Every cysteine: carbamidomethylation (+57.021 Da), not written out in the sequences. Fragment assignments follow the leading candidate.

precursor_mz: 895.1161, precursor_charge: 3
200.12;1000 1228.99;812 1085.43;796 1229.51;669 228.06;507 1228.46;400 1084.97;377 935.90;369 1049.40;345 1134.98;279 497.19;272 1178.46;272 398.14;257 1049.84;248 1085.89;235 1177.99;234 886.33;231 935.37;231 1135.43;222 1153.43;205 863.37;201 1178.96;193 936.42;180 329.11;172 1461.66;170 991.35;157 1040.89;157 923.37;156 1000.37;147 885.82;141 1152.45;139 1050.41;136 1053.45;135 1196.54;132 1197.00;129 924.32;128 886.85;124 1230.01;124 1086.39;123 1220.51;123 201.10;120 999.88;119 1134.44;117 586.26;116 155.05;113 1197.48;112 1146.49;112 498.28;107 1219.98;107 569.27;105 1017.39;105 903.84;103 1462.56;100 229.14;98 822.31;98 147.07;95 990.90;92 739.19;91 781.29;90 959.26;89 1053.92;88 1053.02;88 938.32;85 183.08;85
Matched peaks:
| m/z | ion |
|---|---|
| 147.07 | y1 |
| 822.31 | y7 |
| 923.37 | y8 |
| 1152.45 | y10 |
| 1461.66 | y13 |
| 935.90 | y17 2+ |
| 1000.37 | y18 2+ |
| 1049.40 | y19 2+ |
| 1085.43 | y20 2+ |
| 1134.98 | y21 2+ |
| 1178.46 | y22 2+ |
| 1228.99 | y23 2+ |
| 228.06 | b2 |
| 329.11 | b3 |
| 586.26 | b6 |
| 398.14 | b4-H2O |
| 497.19 | b5-H2O |
| 569.27 | b6-NH3 |
| 1053.02 | b20-H2O 2+ |
| 200.12 | a2 |
| 1135.43 | b11 or y10-NH3 |
| 498.28 | b5-H2O 13C |
| 1462.56 | y13 13C |
Possible sequences:
1. NITSVAVEPSHSPVITQTM(+15.99)NGEEVK	99%
Mods: oxidation on M19; Elemental formula: C113H187N31O42S; Theoretical neutral mass: 2682.3171 Da; Mass error: +3.5 ppm; Intensity explained: 50%; Cleavages seen: 12 of 24; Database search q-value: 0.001; Observed mass: 2682.326 Da

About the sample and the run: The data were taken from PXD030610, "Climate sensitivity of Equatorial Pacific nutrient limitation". enzyme=trypsin. The instrument used was Orbitrap Fusion. Expect fragment mass errors of up to 0.5 m/z.